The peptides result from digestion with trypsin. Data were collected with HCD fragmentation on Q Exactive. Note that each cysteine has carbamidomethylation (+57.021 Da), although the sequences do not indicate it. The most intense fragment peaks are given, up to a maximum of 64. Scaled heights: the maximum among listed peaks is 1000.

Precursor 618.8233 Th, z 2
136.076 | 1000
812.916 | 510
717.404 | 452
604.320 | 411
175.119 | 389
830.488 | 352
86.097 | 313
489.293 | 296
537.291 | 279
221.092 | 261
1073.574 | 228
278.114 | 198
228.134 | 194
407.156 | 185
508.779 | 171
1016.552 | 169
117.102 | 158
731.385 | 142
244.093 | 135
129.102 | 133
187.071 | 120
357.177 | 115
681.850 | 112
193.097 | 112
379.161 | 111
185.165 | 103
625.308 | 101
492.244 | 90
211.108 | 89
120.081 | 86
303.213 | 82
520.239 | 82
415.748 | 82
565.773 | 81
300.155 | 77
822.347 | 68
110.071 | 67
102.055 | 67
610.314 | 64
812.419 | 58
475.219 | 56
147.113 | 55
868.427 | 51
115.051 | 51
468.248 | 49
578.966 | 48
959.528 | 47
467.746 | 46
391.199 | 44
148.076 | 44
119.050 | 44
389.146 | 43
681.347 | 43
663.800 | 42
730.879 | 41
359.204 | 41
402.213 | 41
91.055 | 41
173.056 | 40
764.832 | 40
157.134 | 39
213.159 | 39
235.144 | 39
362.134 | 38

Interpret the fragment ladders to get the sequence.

The precursor ion at m/z 618.8233 carries charge 2+, so its neutral mass is 1235.632 Da.

The y-ion series, read from the C-terminus, with a start of 19.018 (water plus a proton):
y1 175.119: +156.101 = R
y2 303.213: +128.094 = K
y3 489.293: +186.080 = W
y4 604.320: +115.027 = D
y5 717.404: +113.084 = L/I
y6 830.488: +113.084 = L/I
y7 959.528: +129.040 = E
y8 1016.552: +57.024 = G
y9 1073.574: +57.022 = G
From: last y ion; to: whole peptide (MH+); difference: 163.07 = Y

b series, N-terminal residue first, counted from a proton (1.007):
b2 221.092: +220.085 = possibly G + Y (order not shown)
b3 278.114: +57.022 = G
b4 407.156: +129.042 = E
b5 520.239: +113.083 = L/I

matched_peptide = YGGELIDWKR; calculated_mass = 1235.630 Da. Telling L from I takes more than these masses.

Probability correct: 99%
Fragment annotation:
* 86.10 = Imm-L/I
* 102.06 = Imm-E
* 115.05 = internal-GG
* 136.08 = Imm-Y
* 175.12 = y1
* 187.07 = internal-GE
* 193.10 = a2
* 221.09 = b2
* 244.09 = internal-GGE
* 278.11 = b3
* 300.16 = internal-GEL
* 303.21 = y2
* 357.18 = internal-GGEL
* 359.20 = y5(2+)
* 379.16 = a4
* 389.15 = b4-H2O
* 407.16 = b4
* 415.75 = y6(2+)
* 489.29 = y3
* 492.24 = a5
* 508.78 = y8(2+)
* 520.24 = b5
* 537.29 = y9(2+)
* 604.32 = y4
* 610.31 = p-NH3(2+)
* 717.40 = y5
* 830.49 = y6
* 959.53 = y7
* 1016.55 = y8
* 1073.57 = y9